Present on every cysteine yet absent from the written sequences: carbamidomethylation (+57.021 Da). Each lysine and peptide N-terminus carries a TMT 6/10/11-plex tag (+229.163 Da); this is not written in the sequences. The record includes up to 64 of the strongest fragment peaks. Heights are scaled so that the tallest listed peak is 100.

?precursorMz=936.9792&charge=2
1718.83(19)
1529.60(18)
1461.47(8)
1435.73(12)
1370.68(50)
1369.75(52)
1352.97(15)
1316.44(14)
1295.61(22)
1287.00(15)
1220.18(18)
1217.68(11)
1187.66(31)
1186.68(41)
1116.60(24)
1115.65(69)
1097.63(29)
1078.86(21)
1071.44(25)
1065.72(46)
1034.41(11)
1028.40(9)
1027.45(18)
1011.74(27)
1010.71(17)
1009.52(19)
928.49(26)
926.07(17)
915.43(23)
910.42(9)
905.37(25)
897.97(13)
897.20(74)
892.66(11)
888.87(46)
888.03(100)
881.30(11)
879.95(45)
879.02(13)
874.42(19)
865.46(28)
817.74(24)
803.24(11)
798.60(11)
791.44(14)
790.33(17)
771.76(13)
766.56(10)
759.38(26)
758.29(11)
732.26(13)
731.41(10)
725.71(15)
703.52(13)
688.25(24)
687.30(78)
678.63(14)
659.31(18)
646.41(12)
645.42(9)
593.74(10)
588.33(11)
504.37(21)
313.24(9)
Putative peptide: DY[Phospho]VAPTANLDQK, firm
Elemental formula: C74[13C]8H132N17[15N]2O28P
From protein: Staphylococcal nuclease domain-containing protein 1 (SND1, Q7KZF4)
Protein positions: 328-339
Taxon: Homo sapiens
Stretches of unproven order: D1-Y2, P5-A7, N8-D10, Q11-K12
Peaks accounted for: 504.37 (y2) | 1115.65 (y8) | 1186.68 (y9) | 588.33 (b2) | 687.30 (b3) | 758.29 (b4) | 1027.45 (b7) | 1369.75 (b10) | 1097.63 (y8-H2O) | 1009.52 (b7-H2O) | 659.31 (a3) | 688.25 (b3 iso1) | 1028.40 (b7 iso1) | 1116.60 (y8 iso1) | 1187.66 (y9 iso1) | 1370.68 (b10 iso1)

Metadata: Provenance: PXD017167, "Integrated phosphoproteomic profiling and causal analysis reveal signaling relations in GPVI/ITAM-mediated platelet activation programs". The sample comes from Homo sapiens. The sample: material: washed platelets; clinical group: healthy; extract: phosphotyrosine immunoaffinity enriched peptides. Proteolytic enzyme: trypsin. For these measurements the instrument was Orbitrap Fusion ETD and fragmentation was done by CID. Expect fragment mass errors of up to 0.5 m/z.